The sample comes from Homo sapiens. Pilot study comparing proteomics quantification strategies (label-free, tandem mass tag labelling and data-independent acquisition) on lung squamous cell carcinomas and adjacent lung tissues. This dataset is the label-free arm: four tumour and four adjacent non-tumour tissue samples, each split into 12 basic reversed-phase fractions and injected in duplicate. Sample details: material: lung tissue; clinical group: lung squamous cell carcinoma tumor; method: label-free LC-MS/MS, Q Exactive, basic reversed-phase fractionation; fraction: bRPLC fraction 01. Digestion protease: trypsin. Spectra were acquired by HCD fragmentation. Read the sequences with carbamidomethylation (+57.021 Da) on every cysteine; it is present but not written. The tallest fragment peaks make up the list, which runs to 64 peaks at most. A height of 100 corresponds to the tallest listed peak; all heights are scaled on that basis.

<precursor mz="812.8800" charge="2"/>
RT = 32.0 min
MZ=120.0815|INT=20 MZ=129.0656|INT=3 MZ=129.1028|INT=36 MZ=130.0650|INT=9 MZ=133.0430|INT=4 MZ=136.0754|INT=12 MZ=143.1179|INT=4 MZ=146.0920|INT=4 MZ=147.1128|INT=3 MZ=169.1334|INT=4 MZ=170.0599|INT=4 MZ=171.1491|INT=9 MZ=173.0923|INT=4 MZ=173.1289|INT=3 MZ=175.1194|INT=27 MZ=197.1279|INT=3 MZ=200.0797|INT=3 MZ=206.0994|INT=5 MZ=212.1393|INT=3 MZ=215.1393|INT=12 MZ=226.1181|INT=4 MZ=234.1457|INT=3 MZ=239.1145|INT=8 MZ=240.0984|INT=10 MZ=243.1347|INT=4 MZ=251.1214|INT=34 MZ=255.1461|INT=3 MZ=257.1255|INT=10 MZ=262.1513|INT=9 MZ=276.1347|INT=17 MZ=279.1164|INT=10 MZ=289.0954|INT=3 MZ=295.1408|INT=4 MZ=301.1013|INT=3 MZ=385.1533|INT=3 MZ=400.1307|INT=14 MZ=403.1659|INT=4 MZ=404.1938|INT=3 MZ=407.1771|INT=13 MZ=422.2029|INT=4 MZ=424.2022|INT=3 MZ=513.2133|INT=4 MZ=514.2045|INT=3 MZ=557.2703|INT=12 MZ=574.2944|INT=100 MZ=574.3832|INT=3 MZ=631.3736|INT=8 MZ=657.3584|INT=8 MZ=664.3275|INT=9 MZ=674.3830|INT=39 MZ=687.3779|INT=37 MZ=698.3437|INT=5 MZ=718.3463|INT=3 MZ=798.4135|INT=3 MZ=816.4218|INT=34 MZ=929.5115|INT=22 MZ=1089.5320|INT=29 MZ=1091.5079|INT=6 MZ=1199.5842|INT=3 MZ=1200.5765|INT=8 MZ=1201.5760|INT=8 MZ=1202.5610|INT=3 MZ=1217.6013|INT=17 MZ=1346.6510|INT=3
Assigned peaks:
- imm F, 120.08
- imm C(cam), 133.04
- y1, 175.12
- int. LE-CO, 215.14
- int. LE, 243.13
- a2, 251.12
- int. QQ, 257.13
- y2, 262.15
- int. FQ, 276.13
- b2, 279.12
- int. QC, 289.10
- int. CLE-H2O, 385.15
- int. CLE, 403.17
- int. FQQ, 404.19
- b3, 407.18
- y5-NH3, 557.27
- y5, 574.29
- y11-H2O²⁺, 664.33
- y6, 687.38
- y7-H2O, 798.41
- y7, 816.42
- y8, 929.51
- y9, 1089.53
- y10-H2O, 1199.58
- y10-NH3, 1200.58
- y10-NH3 M+1, 1201.58
- y10, 1217.60
Proposed peptides:
  MFQQCLELPSQSR with an M+1 precursor, 80%
  MFQ[+0.9840]QCLELPSQSR, 10%
The extra dalton could be deamidation or an isotope peak.
Protein's organism: Homo sapiens